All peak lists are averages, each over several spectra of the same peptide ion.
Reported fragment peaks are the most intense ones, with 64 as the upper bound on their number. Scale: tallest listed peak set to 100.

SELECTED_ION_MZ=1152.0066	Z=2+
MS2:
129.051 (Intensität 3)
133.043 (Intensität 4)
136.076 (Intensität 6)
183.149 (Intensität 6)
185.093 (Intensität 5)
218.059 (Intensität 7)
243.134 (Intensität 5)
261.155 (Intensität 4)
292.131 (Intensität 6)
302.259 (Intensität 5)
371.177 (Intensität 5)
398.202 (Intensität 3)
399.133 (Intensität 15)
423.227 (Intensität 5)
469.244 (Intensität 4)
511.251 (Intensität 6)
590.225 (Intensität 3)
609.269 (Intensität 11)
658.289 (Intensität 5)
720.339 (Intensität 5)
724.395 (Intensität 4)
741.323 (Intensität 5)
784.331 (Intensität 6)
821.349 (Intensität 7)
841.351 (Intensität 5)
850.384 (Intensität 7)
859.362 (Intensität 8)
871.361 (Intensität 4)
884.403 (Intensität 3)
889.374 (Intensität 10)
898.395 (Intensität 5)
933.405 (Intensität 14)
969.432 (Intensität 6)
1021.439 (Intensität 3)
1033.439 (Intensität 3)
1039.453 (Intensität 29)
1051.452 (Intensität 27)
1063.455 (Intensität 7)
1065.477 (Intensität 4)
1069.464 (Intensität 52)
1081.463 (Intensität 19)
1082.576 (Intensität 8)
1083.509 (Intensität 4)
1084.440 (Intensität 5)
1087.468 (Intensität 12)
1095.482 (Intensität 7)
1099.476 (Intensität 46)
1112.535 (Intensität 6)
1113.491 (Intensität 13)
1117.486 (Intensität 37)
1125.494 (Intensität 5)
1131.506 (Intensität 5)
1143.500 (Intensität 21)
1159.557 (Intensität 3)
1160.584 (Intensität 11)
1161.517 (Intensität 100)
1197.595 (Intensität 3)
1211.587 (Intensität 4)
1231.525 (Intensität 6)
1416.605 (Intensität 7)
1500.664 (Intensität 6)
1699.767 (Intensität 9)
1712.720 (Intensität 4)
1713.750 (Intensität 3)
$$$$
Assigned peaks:
mz,ion
261.155,y2 +NK
511.251,y4 +SY
898.395,y8
969.432,y9 +A
1084.440,y10 +D
1231.525,y11 +F
1416.605,y13 +NA
1699.767,y16 +PSV
850.384,y16++
1051.452,y20++
1143.500,p-NH3++
136.076,Imm-Y
Likeliest peptide: NSSDSLPSVNAFDASNADSYNK
Probability correct: 90%
PTMs: none
Calculated monoisotopic mass: 2301.9986 Da
Matched intensity: 16%
Bonds covered: 9 of 21
Order taken from the database: N1-S2, S3-L6, P7-V9, N10-A11, S15-D18, S19-Y20, N21-K22

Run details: Origin (species): Escherichia coli. Fragmentation technique: HCD.